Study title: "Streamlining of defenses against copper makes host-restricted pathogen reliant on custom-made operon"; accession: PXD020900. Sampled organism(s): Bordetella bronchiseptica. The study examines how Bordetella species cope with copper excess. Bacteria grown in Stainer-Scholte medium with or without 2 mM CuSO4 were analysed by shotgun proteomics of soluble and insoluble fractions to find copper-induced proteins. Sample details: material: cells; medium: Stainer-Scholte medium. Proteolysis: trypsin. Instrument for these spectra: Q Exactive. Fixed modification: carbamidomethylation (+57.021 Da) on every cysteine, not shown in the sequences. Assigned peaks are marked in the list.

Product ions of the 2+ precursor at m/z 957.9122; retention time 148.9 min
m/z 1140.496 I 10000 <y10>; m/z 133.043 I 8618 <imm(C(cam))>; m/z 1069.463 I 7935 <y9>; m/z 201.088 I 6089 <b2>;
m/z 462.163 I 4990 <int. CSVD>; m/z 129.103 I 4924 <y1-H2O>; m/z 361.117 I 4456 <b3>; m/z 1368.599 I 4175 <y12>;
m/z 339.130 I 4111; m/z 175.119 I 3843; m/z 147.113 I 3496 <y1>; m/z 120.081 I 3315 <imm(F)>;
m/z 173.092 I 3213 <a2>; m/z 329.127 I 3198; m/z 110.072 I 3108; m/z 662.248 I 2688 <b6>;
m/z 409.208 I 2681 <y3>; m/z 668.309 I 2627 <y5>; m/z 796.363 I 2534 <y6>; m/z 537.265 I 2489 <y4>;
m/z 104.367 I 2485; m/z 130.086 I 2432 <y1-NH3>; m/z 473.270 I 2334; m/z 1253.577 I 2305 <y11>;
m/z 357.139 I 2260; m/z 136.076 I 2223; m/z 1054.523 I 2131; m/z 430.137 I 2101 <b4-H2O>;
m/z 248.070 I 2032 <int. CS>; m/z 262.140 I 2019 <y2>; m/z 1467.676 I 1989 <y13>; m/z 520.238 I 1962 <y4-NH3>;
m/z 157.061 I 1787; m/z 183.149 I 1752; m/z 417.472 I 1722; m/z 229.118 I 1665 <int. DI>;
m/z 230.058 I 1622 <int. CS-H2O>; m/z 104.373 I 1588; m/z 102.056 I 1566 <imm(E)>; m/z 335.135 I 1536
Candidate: AECSVDIAGTDQMQFDK (high, 99%)
Elemental formula: C78H123N21O31S2 | Calculated monoisotopic mass: 1913.8135 Da | Bond coverage: 13 of 16 | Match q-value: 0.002 | Organism: Bordetella bronchiseptica | Precursor neutral mass: 1913.810 Da | Cleavage: one end was not made by the enzyme